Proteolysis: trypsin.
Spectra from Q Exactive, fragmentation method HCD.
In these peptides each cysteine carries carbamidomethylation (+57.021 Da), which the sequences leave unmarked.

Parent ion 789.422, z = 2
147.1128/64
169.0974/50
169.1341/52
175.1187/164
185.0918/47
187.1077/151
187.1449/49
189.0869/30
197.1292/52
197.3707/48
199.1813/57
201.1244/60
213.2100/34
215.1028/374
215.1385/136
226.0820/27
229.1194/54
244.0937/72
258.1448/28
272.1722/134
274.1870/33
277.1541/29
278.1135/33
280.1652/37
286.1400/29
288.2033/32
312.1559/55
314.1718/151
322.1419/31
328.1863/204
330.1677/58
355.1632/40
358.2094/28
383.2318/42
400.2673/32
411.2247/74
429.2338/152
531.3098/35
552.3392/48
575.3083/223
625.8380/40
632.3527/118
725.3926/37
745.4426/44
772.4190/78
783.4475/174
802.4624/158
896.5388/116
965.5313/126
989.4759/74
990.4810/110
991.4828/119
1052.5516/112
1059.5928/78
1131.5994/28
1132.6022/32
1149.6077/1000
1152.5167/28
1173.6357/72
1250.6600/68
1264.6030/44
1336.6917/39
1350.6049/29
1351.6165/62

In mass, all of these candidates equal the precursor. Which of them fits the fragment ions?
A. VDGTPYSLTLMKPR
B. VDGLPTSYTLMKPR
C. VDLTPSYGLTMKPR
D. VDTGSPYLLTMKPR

C, sequence VDLTPSYGLTMKPR. A count of matched b and y ions gives 6 for A, 6 for B, 16 for C and 7 for D.

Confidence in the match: confident
Peak identities:
175.1187 y1
185.0918 internal PS
187.1077 a2
187.1449 internal LT-CO
197.1292 internal LT-H2O
201.1244 internal DL-CO
215.1028 b2
215.1385 internal LT
229.1194 internal DL
272.1722 y2
286.1400 internal TPS
312.1559 internal DLT-H2O
328.1863 b3
330.1677 internal DLT
400.2673 y3
411.2247 b4-H2O
429.2338 b4
531.3098 y4
575.3083 y10^2
625.8380 y11^2
632.3527 y5
745.4426 y6
802.4624 y7
965.5313 y8
1052.5516 y9
1131.5994 y10-H2O
1132.6022 y10-H2O 13C
1149.6077 y10
1250.6600 y11